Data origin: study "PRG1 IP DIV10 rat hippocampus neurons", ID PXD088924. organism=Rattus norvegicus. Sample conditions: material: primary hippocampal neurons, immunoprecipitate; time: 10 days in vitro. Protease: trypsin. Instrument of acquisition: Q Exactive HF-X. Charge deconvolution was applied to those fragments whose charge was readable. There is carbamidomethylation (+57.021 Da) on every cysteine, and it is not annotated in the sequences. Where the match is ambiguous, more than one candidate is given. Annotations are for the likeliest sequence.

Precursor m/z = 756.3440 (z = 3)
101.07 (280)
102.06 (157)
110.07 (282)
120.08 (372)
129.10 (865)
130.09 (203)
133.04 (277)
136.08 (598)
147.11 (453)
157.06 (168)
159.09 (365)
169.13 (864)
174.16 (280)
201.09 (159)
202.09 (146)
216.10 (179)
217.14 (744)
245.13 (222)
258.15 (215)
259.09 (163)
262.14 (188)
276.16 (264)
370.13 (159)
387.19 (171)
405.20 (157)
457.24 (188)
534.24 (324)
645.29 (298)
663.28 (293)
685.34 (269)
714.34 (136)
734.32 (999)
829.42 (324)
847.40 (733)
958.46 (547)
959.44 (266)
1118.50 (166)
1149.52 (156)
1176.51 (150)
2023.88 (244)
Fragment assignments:
147.11: y1 +K
276.16: y2 +E
405.20: y3 +E
534.24: y4 +E
663.28: y5 +E
734.32: y6 +A
847.40: y7 +L
1149.52: y10 +SSQ
245.13: b2 +LM
829.42: b7
958.46: b8 +E
1118.50: b9 +C
129.10: y1-18
130.09: y1-17
258.15: y2-18
387.19: y3-18
217.14: a2
201.09: int(AE)
216.10: int(SQ)
259.09: int(EE)
101.07: Imm-Q
102.06: Imm-E
133.04: Imm-C(cam)
Match: LMEDRIAECSSQLAEEEEK - 0.99
Modified residues: only the fixed ones
Formula: C91H151N25O38S2
From protein: Myosin-10 (Myh10, Q9JLT0)
Position in protein: 1003-1021
Protein's organism: Rattus norvegicus